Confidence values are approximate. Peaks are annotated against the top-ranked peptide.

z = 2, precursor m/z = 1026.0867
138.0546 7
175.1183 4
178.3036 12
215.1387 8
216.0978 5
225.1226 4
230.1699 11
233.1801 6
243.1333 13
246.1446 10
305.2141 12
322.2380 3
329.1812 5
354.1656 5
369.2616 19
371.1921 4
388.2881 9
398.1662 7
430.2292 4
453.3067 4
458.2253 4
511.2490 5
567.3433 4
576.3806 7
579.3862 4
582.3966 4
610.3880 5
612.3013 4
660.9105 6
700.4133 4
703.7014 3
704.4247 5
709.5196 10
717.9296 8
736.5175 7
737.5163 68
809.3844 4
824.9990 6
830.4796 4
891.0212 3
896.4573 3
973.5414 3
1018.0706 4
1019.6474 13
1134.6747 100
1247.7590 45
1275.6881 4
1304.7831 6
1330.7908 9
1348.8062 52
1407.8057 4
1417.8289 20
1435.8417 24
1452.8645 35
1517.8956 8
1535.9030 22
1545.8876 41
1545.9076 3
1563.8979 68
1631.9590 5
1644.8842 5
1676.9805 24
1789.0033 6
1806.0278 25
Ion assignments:
246.1446: y2
737.5163: b1
1019.6474: b4
1134.6747: b5
1247.7590: b6
1348.8062: b7
1435.8417: b8
1563.8979: b9
1676.9805: b10
1806.0278: b11
1330.7908: b7-H2O
1417.8289: b8-H2O
1545.8876: b9-H2O
830.4796: b10-NH3++
1789.0033: b11-NH3
709.5196: a1
1535.9030: a9
215.1387: IT internal
216.0978: SQ internal
225.1226: LE-H2O internal
243.1333: LE internal
329.1812: SQL internal
371.1921: QLE internal
398.1662: PAND internal
430.2292: ITSQ internal
458.2253: SQLE internal
511.2490: PANDI internal
612.3013: PANDIT internal
305.2141: intact tag
Potential peptides: {"[TMTpro]-K[TMTpro]PANDITSQLEIN": 0.99}
Monoisotopic mass: 2050.1556 Da
Intensity explained: 73%
Bonds covered: 9 of 12
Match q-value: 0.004
Source protein: SERPINE1 mRNA-binding protein 1 (Serbp1, Q9CY58)
Protein positions: 345-357
Observed mass: 2050.159 Da
Cleavage: one end was not made by the enzyme
Order not fixed by the main ion series: P2-N4, I12-N13

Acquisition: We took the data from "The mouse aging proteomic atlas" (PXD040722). This one is from Mus musculus. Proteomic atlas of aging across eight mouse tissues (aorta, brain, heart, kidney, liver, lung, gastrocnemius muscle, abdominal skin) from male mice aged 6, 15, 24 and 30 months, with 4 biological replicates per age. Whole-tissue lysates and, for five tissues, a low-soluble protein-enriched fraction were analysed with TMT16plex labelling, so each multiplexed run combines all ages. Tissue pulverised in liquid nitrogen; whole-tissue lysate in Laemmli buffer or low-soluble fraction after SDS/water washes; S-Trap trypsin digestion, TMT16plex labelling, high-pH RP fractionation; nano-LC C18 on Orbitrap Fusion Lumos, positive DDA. The sample: strain: C57BL/6J; genotype: wild type; mixed in run: ages 6, 15, 24 and 30 months. Protein cleavage by trypsin. Data were collected on Orbitrap Fusion Lumos.